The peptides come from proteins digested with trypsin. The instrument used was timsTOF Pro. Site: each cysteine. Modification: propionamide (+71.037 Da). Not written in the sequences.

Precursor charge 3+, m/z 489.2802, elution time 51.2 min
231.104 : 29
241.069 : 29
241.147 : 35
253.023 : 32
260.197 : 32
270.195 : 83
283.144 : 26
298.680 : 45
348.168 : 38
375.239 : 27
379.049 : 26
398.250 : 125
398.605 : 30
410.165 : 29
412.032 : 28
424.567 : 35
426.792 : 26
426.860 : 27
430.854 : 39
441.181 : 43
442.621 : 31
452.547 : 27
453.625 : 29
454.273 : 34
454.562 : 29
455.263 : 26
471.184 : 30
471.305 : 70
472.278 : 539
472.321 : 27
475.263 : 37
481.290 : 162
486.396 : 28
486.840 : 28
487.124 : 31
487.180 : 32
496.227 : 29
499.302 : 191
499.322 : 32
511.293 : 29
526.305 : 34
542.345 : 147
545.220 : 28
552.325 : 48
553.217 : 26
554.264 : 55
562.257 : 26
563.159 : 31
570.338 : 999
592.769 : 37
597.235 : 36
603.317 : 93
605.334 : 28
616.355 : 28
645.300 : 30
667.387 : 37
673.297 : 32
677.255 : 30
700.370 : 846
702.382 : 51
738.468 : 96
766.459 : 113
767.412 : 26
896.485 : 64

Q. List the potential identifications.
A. RLQTAPVPMPDLK
Est. probability: 99%

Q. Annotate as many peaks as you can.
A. y2 (260.20) | y4 (472.28) | y5 (603.32) | y6 (700.37) | y8 (896.49) | b2 (270.20) | b3 (398.25) | b4 (499.30) | b5 (570.34) | b6 (667.39) | b7 (766.46) | y4-H2O (454.27) | y9-H2O 2+ (475.26) | b4-H2O (481.29) | b4-H2O 2+ (241.15) | b5-H2O (552.33) | a4 (471.31) | a5 (542.35) | internal PMPD (441.18) | internal PMPDL (554.26)

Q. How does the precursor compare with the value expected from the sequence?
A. The error is +4.4 ppm, given a calculated m/z of 489.2780.